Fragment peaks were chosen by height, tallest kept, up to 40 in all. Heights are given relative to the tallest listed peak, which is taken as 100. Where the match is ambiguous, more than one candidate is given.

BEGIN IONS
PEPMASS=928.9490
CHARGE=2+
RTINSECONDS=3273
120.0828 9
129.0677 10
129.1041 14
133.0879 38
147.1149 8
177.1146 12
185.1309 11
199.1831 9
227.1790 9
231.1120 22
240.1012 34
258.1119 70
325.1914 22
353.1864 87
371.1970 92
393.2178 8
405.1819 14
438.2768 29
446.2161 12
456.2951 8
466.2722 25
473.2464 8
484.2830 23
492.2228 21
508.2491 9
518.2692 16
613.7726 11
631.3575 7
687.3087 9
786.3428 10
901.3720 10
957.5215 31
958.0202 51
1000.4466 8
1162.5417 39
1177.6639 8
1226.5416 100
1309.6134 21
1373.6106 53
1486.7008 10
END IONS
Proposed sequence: EQLIFPEVDYDM(ox)VDK [confident, 99%]
PTMs: oxidation on M12
Calculated monoisotopic mass: 1855.8550 Da
Precursor mass error: +15.3 ppm
Matched intensity: 68%
Bonds covered: 9 of 14
From protein: Large ribosomal subunit protein uL5 (rplE, A0A2R7ZU81)
Taxon: Carnobacterium divergens
Observed mass: 1855.883 Da
Peak annotations: imm. F at 120.0828, y1-H2O at 129.1041, y1 at 147.1149, internal-LI-CO at 199.1831, internal-LI at 227.1790, b2-H2O at 240.1012, b2 at 258.1119, b3-H2O at 353.1864, b3 at 371.1970, b4-H2O at 466.2722, internal-FPEV at 473.2464, b4 at 484.2830, y4 at 508.2491, y10^2+ at 613.7726, b5 at 631.3575, y11^2+ at 687.3087, y6 at 786.3428, y7 at 901.3720, y8 at 1000.4466, y10-CH4SO at 1162.5417, y10 at 1226.5416, y11-CH4SO at 1309.6134, y11 at 1373.6106, y12 at 1486.7008

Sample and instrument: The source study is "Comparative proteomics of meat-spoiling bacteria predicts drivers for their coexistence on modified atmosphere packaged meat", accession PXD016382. Sample details: material: bacterial cells; medium: meat simulation medium; time: exponential growth phase. Digestion was done with trypsin. Spectra were acquired by HCD fragmentation; the instrument was Q Exactive HF-X.